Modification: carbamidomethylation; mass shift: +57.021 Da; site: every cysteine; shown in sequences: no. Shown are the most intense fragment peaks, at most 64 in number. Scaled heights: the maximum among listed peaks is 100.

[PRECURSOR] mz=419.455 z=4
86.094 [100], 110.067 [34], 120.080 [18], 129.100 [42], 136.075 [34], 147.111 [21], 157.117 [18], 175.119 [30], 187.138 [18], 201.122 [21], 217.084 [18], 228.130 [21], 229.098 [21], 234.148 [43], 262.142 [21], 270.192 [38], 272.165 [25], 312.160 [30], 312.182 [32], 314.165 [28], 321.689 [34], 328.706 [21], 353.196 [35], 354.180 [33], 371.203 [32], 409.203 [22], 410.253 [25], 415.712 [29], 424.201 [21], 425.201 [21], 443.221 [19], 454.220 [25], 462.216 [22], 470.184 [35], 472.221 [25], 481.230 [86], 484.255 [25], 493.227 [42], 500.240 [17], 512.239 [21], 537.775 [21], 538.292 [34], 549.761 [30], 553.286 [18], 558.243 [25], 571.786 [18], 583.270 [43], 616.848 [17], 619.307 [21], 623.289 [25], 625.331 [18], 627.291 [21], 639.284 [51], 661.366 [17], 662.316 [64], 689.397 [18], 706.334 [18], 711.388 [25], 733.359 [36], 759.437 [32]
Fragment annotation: {"147.111": "y1 +K", "234.148": "y2 +S", "371.203": "y3 +H", "662.316": "y5 +YQ", "733.359": "y6 +A", "424.201": "y7(2+) +N", "481.230": "y9(2+) +GG", "537.775": "y10(2+) +I", "314.165": "b3 +EAI", "443.221": "b4 +E", "129.100": "y1-H2O", "353.196": "y3-H2O", "354.180": "y3-NH3", "472.221": "y9-H2O(2+)", "425.201": "b4-H2O", "512.239": "b5-H2O", "583.270": "b6-H2O", "86.094": "immonium L/I", "136.075": "immonium Y"}
Possible peptides:
- EAIESAIGGNAYQHSK	0.99
Modifications: none | Elemental formula: C71H111N21O26 | Monoisotopic mass: 1673.8009 Da | Bond coverage: 10 of 15 | Precursor neutral mass: 1673.791 Da | Order not fixed by the main ion series: E1-I3, S5-A6, Y12-Q13

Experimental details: Sample from Homo sapiens. Sample details: material: induced pluripotent stem cells; strain: 32R1-P32. For digestion, trypsin was used. The measurements were made on TripleTOF 5600.